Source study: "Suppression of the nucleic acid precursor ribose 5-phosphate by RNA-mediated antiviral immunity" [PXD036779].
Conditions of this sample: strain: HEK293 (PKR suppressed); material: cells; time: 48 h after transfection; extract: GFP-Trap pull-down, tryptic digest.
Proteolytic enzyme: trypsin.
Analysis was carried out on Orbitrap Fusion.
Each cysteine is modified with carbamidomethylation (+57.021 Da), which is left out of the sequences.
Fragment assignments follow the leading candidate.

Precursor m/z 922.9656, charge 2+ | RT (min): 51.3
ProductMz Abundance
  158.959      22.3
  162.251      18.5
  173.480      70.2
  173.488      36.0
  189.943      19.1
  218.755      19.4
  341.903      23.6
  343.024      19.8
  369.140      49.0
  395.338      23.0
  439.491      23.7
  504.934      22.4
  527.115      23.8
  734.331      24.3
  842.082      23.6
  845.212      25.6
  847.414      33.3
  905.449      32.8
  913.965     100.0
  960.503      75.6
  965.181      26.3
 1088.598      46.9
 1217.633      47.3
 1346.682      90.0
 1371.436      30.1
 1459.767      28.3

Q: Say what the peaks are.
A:
- 734.33: y6
- 847.41: y7 +I
- 960.50: y8 +L
- 1088.60: y9 +K
- 1217.63: y10 +E
- 1346.68: y11 +E
- 1459.77: y12 +I
- 369.14: b3-NH3
- 913.97: precursor-H2O 2+

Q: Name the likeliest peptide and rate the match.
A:
1. QQEIEEKLIEEETAR, 99%